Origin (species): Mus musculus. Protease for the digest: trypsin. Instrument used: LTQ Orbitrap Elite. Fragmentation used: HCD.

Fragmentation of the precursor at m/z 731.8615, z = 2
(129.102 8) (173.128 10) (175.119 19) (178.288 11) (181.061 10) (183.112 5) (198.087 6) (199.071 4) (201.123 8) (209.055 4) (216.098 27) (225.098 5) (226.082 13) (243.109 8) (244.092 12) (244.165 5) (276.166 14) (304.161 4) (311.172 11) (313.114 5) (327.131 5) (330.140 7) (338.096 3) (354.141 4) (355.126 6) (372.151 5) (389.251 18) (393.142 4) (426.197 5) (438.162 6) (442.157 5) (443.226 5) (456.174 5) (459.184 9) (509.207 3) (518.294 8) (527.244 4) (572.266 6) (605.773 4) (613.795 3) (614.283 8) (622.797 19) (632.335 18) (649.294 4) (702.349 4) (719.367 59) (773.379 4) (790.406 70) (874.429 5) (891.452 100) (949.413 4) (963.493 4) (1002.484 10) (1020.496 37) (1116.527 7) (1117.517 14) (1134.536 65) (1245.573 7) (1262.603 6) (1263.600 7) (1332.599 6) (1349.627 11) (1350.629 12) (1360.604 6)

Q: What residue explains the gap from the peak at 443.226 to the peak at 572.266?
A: The observed gap, 129.040, agrees with the residue mass of glutamate (E), 129.043.

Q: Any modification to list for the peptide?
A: No, none.

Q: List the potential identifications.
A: ISQNETASNELTR
Est. probability: 99%

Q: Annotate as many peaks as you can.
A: 175.119 y1, 276.166 y2, 389.251 y3, 518.294 y4, 632.335 y5, 719.367 y6, 790.406 y7, 891.452 y8, 1020.496 y9, 1134.536 y10, 1262.603 y11, 1349.627 y12, 201.123 b2, 443.226 b4, 572.266 b5, 773.379 y7-NH3, 874.429 y8-NH3, 1002.484 y9-H2O, 1116.527 y10-H2O, 1117.517 y10-NH3, 1245.573 y11-NH3, 622.797 y11-H2O(2+), 1332.599 y12-NH3, 183.112 b2-H2O, 311.172 b3-H2O, 426.197 b4-NH3, 173.128 a2, 198.087 internal-SQ-H2O, 216.098 internal-SQ, 226.082 internal-NE-H2O, 243.109 internal-QN, 244.092 internal-NE, 330.140 internal-SQN, 354.141 internal-QNE-H2O, 372.151 internal-QNE, 459.184 internal-SQNE, 1263.600 y11 13C, 1350.629 y12 13C

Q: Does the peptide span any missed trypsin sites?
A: No missed cleavages.

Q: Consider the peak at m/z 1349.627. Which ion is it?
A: The m/z 1349.627 peak is y12, meaning the last 12 residues (SQNETASNELTR), charge 1+.

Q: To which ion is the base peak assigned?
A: Peak at m/z 891.452, assigned y8: the last 8 residues (TASNELTR), charge 1+.